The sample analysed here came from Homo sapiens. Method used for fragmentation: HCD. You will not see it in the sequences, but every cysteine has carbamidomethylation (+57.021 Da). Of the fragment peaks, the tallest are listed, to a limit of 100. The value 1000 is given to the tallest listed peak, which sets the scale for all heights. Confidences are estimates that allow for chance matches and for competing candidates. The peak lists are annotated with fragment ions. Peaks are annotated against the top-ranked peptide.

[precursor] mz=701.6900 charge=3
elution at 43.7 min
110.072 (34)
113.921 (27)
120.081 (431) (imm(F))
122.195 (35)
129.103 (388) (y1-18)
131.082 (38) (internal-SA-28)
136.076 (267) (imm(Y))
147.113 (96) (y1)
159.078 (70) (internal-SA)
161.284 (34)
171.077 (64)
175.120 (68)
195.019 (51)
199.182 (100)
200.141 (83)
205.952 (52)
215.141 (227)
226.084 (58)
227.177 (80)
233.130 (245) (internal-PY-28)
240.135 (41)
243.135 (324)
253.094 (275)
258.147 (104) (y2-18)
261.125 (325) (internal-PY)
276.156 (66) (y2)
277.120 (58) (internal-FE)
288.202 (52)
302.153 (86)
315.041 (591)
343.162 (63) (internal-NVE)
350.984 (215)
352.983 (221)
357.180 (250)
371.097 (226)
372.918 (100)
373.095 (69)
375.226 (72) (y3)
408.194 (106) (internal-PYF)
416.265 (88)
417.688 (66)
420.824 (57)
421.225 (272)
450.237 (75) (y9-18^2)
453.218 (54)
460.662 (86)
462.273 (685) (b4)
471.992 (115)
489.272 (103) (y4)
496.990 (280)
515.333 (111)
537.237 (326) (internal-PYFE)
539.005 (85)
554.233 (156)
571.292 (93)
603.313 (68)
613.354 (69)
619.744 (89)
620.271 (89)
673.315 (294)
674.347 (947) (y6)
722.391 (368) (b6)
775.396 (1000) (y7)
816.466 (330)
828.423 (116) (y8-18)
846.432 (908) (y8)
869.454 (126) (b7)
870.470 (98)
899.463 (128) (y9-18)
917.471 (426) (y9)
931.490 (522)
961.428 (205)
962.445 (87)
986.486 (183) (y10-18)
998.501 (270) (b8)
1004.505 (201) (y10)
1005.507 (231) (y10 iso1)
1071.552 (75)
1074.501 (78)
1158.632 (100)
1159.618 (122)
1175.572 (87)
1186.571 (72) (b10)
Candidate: KYGIPYFETSAATGQNVEK
Match probability: 99%
Matched intensity: 54%
Source protein: Ras-related protein Rab-27B (RAB27B, O00194)
Location: 154-172